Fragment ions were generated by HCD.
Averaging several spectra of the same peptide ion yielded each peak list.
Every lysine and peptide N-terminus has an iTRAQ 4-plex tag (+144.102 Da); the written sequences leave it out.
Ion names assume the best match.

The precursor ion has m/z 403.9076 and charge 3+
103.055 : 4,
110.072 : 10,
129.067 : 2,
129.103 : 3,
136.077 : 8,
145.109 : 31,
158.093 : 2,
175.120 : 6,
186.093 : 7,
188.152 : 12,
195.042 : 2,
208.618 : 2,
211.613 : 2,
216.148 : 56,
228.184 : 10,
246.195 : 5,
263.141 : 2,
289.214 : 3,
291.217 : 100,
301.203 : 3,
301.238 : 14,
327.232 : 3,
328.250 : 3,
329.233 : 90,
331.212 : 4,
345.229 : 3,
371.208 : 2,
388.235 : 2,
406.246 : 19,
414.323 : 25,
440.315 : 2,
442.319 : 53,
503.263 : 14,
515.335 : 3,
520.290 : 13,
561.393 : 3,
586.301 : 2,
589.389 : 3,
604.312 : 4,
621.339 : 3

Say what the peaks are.
| m/z | ion |
|---|---|
| 145.11 | whole tag |
| 188.15 | a1 |
| 216.15 | b1 |
| 291.22 | y1 |
| 301.24 | a2 |
| 329.23 | b2 |
| 388.24 | y2-H2O |
| 406.25 | y2 |
| 414.32 | a3 |
| 442.32 | b3 |
| 503.26 | y3-NH3 |
| 520.29 | y3 |
| 561.39 | a4 |
| 589.39 | b4 |
| 604.31 | y4-NH3 |
| 621.34 | y4 |

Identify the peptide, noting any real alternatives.
ALLFTNDK - firm